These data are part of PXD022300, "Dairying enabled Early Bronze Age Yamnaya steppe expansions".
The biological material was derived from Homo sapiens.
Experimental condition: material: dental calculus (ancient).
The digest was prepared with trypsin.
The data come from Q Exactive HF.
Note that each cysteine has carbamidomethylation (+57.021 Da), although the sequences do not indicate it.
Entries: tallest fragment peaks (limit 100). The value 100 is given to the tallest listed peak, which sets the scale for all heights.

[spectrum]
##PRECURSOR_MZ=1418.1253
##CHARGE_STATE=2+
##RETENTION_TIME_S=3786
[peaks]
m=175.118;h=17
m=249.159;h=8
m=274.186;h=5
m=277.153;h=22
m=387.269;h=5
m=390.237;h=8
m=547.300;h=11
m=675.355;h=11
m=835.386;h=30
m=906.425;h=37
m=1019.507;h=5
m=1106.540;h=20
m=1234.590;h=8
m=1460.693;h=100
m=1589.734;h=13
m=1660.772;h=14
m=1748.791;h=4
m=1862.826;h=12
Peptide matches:
* YLLFCM[Oxidation]EN[Deamidated]SAEPEQSLACQCLVR - 0.75
* YLLFCM[Oxidation]ENSAEPEQSLACQCLVR with an M+1 precursor - 0.10
* another sequence or form - 0.15
From protein: Beta-lactoglobulin (LGB, P02754)
Interpreted peaks for the first candidate: y1 175.118, y2 274.186, y3 387.269, y4 547.300, y5 675.355, y6 835.386, y7 906.425, y8 1019.507, y9 1106.540, y10 1234.590, y12 1460.693, y13 1589.734, y14 1660.772, y16 1862.826, b2 277.153, b3 390.237, a2 249.159